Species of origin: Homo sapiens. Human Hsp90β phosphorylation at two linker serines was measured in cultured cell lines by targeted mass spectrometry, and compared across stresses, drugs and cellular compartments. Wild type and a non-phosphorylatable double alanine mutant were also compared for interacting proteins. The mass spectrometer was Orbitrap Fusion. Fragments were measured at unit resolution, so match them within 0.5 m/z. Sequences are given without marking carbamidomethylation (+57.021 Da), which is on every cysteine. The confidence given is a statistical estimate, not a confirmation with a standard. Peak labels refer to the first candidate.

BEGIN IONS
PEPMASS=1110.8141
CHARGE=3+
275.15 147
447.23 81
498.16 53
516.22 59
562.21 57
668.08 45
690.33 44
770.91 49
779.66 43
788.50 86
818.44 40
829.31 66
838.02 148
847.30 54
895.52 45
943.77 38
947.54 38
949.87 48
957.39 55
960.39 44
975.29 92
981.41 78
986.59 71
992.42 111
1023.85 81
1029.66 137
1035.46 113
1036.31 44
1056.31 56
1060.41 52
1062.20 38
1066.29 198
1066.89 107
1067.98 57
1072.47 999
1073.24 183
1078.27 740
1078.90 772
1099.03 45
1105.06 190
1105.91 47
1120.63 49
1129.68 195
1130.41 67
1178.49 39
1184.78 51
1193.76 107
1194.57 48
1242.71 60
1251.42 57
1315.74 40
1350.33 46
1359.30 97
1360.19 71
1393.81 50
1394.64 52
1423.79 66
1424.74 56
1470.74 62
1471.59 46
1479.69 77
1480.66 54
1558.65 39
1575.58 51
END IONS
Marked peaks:
m/z 1072.47: b9
m/z 1078.27: precursor-98^3+
m/z 1129.68: y20-98^2+ or y19^2+
m/z 1105.06: precursor-18^3+
m/z 275.15: y2
m/z 1029.66: b27-98^3+
m/z 1035.46: y27-98^3+
m/z 992.42: y26-98^3+
m/z 1193.76: y21-98^2+
m/z 1359.30: y24-98^2+
m/z 975.29: b8
m/z 788.50: y14-98^2+
m/z 447.23: y4
m/z 1479.69: b26-98^2+
m/z 1423.79: y25-98^2+
m/z 1242.71: y21^2+
m/z 516.22: b4
m/z 562.21: y5
m/z 957.39: b8-18
m/z 847.30: b7
m/z 498.16: b4-18
m/z 1575.58: y14-98
m/z 1393.81: b24-98^2+
m/z 949.87: b17-98^2+
m/z 895.52: y16-98^2+
m/z 690.33: y6
m/z 1315.74: y23-98^2+
m/z 818.44: y7
m/z 1178.49: y20^2+
m/z 1558.65: b13
m/z 947.54: y8
Best match: EEKESEDKPEIEDVGS[+79.9663]DEEEEKKDGDKK (very strong)
Monoisotopic mass: 3329.4195 Da
Precursor mass error: +0.3 ppm
Matched intensity: 58%
From protein: Heat shock protein HSP 90-alpha (HSP90AA1, P07900)
Protein positions: 248-275
Protein's organism: Homo sapiens
Residues the ladder does not order: E1-E4, S5-D7, E10-D13, V14-E20, G25-D26